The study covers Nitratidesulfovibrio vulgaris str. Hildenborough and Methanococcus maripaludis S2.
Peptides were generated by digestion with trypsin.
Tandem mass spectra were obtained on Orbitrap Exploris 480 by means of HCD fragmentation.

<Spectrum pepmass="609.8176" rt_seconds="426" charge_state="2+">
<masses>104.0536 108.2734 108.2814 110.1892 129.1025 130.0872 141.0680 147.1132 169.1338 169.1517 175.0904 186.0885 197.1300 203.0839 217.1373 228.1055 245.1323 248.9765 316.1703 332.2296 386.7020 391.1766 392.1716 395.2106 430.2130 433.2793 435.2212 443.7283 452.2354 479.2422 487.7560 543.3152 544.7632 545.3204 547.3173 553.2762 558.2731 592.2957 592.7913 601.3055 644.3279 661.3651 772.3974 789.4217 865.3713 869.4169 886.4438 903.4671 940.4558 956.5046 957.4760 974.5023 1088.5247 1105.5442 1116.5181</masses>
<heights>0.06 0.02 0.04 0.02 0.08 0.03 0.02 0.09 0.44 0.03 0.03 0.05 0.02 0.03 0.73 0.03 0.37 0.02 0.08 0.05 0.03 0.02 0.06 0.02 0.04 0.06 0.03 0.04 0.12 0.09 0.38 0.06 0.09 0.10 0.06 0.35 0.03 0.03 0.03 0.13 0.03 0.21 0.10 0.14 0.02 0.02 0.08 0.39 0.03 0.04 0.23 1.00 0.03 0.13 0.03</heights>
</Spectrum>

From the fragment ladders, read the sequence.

Precursor m/z 609.8176 at 2+ works out to 1217.621 Da neutral mass.

y-ion ladder, read starting at the C-terminus, from H2O plus a proton (19.018):
y1 147.1132: +128.0954 = K
y3 332.2296: +185.1164 = possibly G + K (order not shown)
y4 433.2793: +101.0497 = T
y5 547.3173: +114.0380 = N
y6 661.3651: +114.0478 = N
y7 789.4217: +128.0566 = Q
y8 903.4671: +114.0454 = N
y9 974.5023: +71.0352 = A
y10 1105.5442: +131.0419 = M
Step from the last y ion to MH+: 113.08 = L/I

b series, N-terminal residue first, counted from a proton (1.007):
b2 245.1323: +244.1250 = possibly F + P, or L/I + M (order not shown)
b3 316.1703: +71.0380 = A
b4 430.2130: +114.0427 = N
b5 558.2731: +128.0601 = Q

The steps fix LMANQNNT[185.1164 Da]K, where a mass stands for residues that they leave open. I and L are not distinguished.

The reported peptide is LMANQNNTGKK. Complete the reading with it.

GK weighs 185.116, for the gap of 185.1164.
The whole peptide comes to 1217.619 Da, against 1217.621 measured.

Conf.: 99%
Assigned peaks: 104.0536 Imm-M, 129.1025 y1-H2O, 130.0872 y1-NH3, 147.1132 y1, 175.0904 int MA-CO, 186.0885 int AN, 203.0839 int MA, 217.1373 a2, 245.1323 b2, 316.1703 b3, 332.2296 y3, 386.7020 y7-NH3++, 395.2106 y7++, 430.2130 b4, 433.2793 y4, 443.7283 y8-NH3++, 452.2354 y8++, 479.2422 y9-NH3++, 487.7560 y9++, 544.7632 y10-NH3++, 547.3173 y5, 553.2762 y10++, 558.2731 b5, 601.3055 prec-NH3++, 661.3651 y6, 772.3974 y7-NH3, 789.4217 y7, 886.4438 y8-NH3, 903.4671 y8, 957.4760 y9-NH3, 974.5023 y9, 1088.5247 y10-NH3, 1105.5442 y10